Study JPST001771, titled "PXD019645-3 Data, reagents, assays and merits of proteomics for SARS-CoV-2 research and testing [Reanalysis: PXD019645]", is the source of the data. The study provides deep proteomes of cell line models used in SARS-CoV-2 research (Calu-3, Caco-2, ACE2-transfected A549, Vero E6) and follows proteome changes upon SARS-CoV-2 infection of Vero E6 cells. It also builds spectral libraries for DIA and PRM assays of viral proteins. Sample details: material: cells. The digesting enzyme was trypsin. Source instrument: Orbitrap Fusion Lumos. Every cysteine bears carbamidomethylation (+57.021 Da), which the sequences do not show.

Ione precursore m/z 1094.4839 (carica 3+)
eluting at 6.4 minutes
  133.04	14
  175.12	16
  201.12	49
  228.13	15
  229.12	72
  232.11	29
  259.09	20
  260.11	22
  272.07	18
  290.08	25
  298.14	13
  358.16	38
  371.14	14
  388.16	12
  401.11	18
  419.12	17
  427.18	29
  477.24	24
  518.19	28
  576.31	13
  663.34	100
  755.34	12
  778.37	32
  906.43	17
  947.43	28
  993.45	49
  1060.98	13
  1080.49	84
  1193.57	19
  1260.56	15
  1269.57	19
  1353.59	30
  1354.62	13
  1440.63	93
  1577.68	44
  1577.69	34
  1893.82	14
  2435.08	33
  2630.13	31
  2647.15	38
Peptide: VEECVQTSNNNISTQHSCLSSQDSVNTSR
Match confidence: high
Monoisotopic mass: 3280.4321 Da
Precursor mass error: -0.7 ppm
Explained intensity: 83%
Backbone bonds with an ion: 17 of 28
Precursor neutral mass: 3280.430 Da
Order taken from the database: V1-E2, V5-N10, N11-I12, S13-Q15, N26-S28
Fragment ions:
  133.04	14 (C(cam) immonium)
  175.12	16 (y1)
  201.12	49 (a2)
  228.13	15 (VQ internal)
  229.12	72 (b2)
  232.11	29 (CV-28 internal)
  259.09	20 (EE internal)
  260.11	22 (CV internal)
  272.07	18 (EC-18 internal)
  290.08	25 (EC internal)
  298.14	13 (?)
  358.16	38 (b3)
  371.14	14 (?)
  388.16	12 (CVQ internal)
  401.11	18 (EEC-18 internal)
  419.12	17 (EEC internal)
  427.18	29 (?)
  477.24	24 (y4)
  518.19	28 (b4)
  576.31	13 (y5)
  663.34	100 (y6)
  755.34	12 (?)
  778.37	32 (y7)
  906.43	17 (y8)
  947.43	28 (y17^2+)
  993.45	49 (y9)
  1060.98	13 (y19^2+)
  1080.49	84 (y10)
  1193.57	19 (y11)
  1260.56	15 (y23-17^2+)
  1269.57	19 (?)
  1353.59	30 (y12)
  1354.62	13 (?)
  1440.63	93 (y13)
  1577.68	44 (?)
  1577.69	34 (y14)
  1893.82	14 (y17)
  2435.08	33 (?)
  2630.13	31 (?)
  2647.15	38 (y24-18)